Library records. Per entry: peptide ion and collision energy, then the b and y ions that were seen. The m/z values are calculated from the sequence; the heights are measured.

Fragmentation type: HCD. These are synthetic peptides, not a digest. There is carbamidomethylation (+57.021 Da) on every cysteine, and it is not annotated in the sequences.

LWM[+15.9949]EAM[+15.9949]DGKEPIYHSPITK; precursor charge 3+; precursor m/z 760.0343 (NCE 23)
'147.113' '60' y1
'248.160' '33' y2
'300.171' '429' b2
'447.206' '53' b3
'528.298' '471' y9^2
'545.329' '60' y5
'576.249' '47' b4
'612.257' '128' b10^2
'682.388' '57' y6
'685.377' '220' y12^2
'717.326' '147' b12^2
'742.891' '137' y13^2
'816.409' '271' y14^2
'845.452' '147' y7
'851.927' '221' y15^2
'909.348' '41' b7
'910.903' '40' b15^2
'916.448' '357' y16^2
'989.966' '999' y17^2
'1015.971' '45' b17^2
'1055.588' '149' y9
'1223.507' '132' b10

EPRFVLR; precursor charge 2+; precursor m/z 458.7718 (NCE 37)
'175.119' '347' y1
'227.103' '24' b2
'288.203' '93' y2
'345.724' '48' y5^2
'387.271' '75' y3
'394.250' '999' y6^2
'530.272' '10' b4
'534.340' '214' y4
'629.341' '42' b5
'742.425' '26' b6

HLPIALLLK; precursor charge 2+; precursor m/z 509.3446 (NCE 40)
'147.113' '347' y1
'251.150' '999' b2
'260.197' '162' y2
'373.281' '76' y3
'384.273' '45' y7^2
'486.365' '66' y4
'532.324' '52' b5
'557.402' '82' y5
'645.408' '106' b6
'758.492' '76' b7
'767.539' '759' y7
'880.623' '53' y8

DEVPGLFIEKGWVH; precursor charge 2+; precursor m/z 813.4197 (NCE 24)
'156.077' '140' y1
'245.077' '216' b2
'255.145' '28' y2
'344.145' '80' b3
'498.246' '22' y4
'508.272' '4' y8^2
'564.814' '5' y9^2
'593.311' '9' b11^2
'593.324' '9' y10^2
'611.304' '28' b6
'626.341' '25' y5
'641.851' '999' y11^2
'686.351' '5' b12^2
'691.385' '103' y12^2
'735.885' '3' b13^2
'755.383' '29' y6
'755.906' '24' y13^2
'758.372' '16' b7
'868.468' '35' y7
'871.456' '11' b8
'1000.499' '4' b9
'1015.536' '66' y8
'1128.620' '27' y9
'1185.615' '20' b11
'1185.641' '20' y10
'1282.694' '138' y11
'1371.694' '7' b12
'1470.763' '14' b13

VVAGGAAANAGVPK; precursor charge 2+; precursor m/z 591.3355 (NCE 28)
'147.113' '29' y1
'199.144' '634' b2
'244.166' '383' y2
'270.181' '128' b3
'327.203' '28' b4
'343.234' '22' y3
'364.208' '6' y8^2
'384.224' '23' b5
'399.727' '11' y9^2
'400.255' '57' y4
'428.238' '15' y10^2
'455.261' '40' b6
'456.749' '19' y11^2
'471.293' '56' y5
'492.267' '80' y12^2
'526.298' '35' b7
'541.801' '33' y13^2
'585.336' '93' y6
'597.336' '15' b8
'656.373' '169' y7
'711.378' '6' b9
'727.410' '221' y8
'782.416' '15' b10
'798.447' '84' y9
'839.437' '36' b11
'855.468' '116' y10
'912.490' '366' y11
'938.505' '43' b12
'983.527' '999' y12
'1082.595' '23' y13

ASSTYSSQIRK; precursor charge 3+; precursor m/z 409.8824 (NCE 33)
'147.113' '101' y1
'159.076' '121' b2
'303.214' '84' y2
'316.198' '39' y5^2
'359.714' '181' y6^2
'416.298' '130' y3
'441.246' '215' y7^2
'491.769' '79' y8^2
'535.285' '45' y9^2
'544.357' '126' y4
'631.389' '380' y5
'718.421' '999' y6
'881.484' '456' y7
'982.532' '87' y8

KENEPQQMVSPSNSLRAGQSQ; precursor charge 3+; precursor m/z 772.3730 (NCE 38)
'147.076' '705' y1
'234.108' '505' y2
'258.145' '72' b2
'299.645' '45' b5^2
'363.674' '342' b6^2
'372.188' '302' b3
'419.188' '188' y4
'427.704' '195' b7^2
'490.226' '44' y5
'493.224' '69' b8^2
'501.230' '786' b4
'572.789' '90' y11^2
'598.283' '153' b5
'616.305' '125' y12^2
'646.327' '272' y6
'726.342' '453' b6
'759.411' '292' y7
'846.443' '411' y8
'854.400' '832' b7
'960.486' '436' y9
'985.441' '328' b8
'1029.487' '116' y19^2
'1047.518' '521' y10
'1084.509' '92' b9
'1144.571' '999' y11
'1171.541' '60' b10
'1231.603' '667' y12
'1330.671' '82' y13

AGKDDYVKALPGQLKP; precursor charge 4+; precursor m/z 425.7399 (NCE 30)
'116.071' '568' y1
'129.066' '78' b2
'244.166' '288' y2
'357.250' '240' y3
'372.188' '117' b4
'439.224' '139' b8^2
'474.743' '606' b9^2
'487.215' '231' b5
'531.285' '999' b10^2
'542.330' '164' y5
'650.278' '287' b6
'749.346' '411' b7
'877.441' '157' b8

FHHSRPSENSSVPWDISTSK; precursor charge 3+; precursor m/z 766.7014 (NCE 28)
'147.113' '38' y1
'234.145' '49' y2
'285.135' '860' b2
'335.193' '48' y3
'422.194' '67' b3
'422.225' '73' y4
'467.237' '403' y8^2
'489.731' '12' b8^2
'516.772' '16' y9^2
'535.309' '142' y5
'546.752' '44' b9^2
'590.268' '98' b10^2
'633.784' '238' b11^2
'650.336' '83' y6
'660.825' '29' y12^2
'665.327' '49' b5
'683.318' '413' b12^2
'731.845' '13' b13^2
'817.389' '16' y15^2
'836.415' '84' y7
'882.398' '104' b15^2
'895.439' '53' y16^2
'933.468' '838' y8
'938.940' '280' b16^2
'938.955' '280' y17^2
'982.456' '31' b17^2
'1007.485' '999' y18^2
'1032.536' '42' y9
'1076.496' '31' b19^2
'1119.568' '40' y10
'1206.600' '11' y11
'1266.561' '14' b11
'1365.629' '128' b12

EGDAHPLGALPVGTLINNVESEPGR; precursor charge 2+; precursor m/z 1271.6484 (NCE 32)
'175.119' '70' y1
'329.193' '445' y3
'458.236' '34' y4
'510.194' '999' b5
'545.268' '161' y5
'607.247' '102' b6
'674.310' '137' y6
'720.331' '200' b7
'773.379' '57' y7
'777.353' '130' b8
'791.415' '81' y15^2
'848.390' '404' b9
'887.422' '39' y8
'961.474' '509' b10
'1001.465' '116' y9
'1017.055' '186' y20^2
'1085.584' '63' y21^2
'1114.549' '86' y10
'1121.103' '71' y22^2
'1157.595' '80' b12
'1207.127' '32' y24^2
'1227.633' '71' y11
'1328.680' '42' y12
'1385.702' '174' y13
'1428.748' '25' b15
'1581.823' '892' y15
'1694.907' '173' y16
'1765.944' '54' y17
'1822.966' '154' y18
'1936.050' '54' y19
'1998.029' '30' b20

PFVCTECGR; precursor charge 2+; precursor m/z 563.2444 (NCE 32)
'175.119' '35' y1
'232.140' '31' y2
'245.128' '686' b2
'344.197' '116' b3
'391.650' '27' y6^2
'392.171' '100' y3
'441.184' '20' y7^2
'504.228' '25' b4
'521.214' '69' y4
'622.261' '238' y5
'782.292' '848' y6
'881.360' '999' y7
'1028.429' '466' y8

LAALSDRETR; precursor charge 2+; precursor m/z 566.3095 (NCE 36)
'175.119' '893' y1
'185.128' '672' b2
'256.166' '518' b3
'276.167' '999' y2
'474.249' '107' y8^2
'509.767' '268' y9^2
'561.310' '86' y4
'727.410' '118' b7
'856.452' '459' b8
'957.500' '70' b9

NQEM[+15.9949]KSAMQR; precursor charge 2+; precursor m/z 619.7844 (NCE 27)
'175.119' '937' y1
'243.109' '401' b2
'372.151' '338' b3
'434.212' '184' y7^2
'434.218' '184' y3
'505.255' '171' y4
'519.187' '149' b4
'562.763' '281' y9^2
'592.287' '999' y5
'720.382' '365' y6
'867.418' '316' y7
'996.460' '337' y8

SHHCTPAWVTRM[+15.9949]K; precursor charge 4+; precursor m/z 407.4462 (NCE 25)
'147.113' '22' y1
'181.582' '61' b3^2
'225.098' '65' b2
'261.598' '76' b4^2
'276.152' '4' y4^2
'312.121' '184' b5^2
'325.686' '20' y5^2
'326.473' '6' b8^3
'335.516' '204' y8^3
'360.648' '16' b6^2
'362.157' '105' b3
'369.199' '5' y9^3
'396.166' '47' b7^2
'418.726' '126' y6^2
'422.542' '19' y10^3
'450.249' '16' y3
'454.245' '131' y7^2
'468.229' '52' y11^3
'489.206' '41' b8^2
'502.771' '999' y8^2
'513.915' '44' y12^3
'522.188' '46' b4
'551.297' '126' y4
'553.295' '50' y9^2
'623.235' '42' b5
'633.310' '23' y10^2
'650.365' '77' y5
'791.325' '42' b7
'836.445' '65' y6
'907.482' '39' y7
'1004.535' '5' y8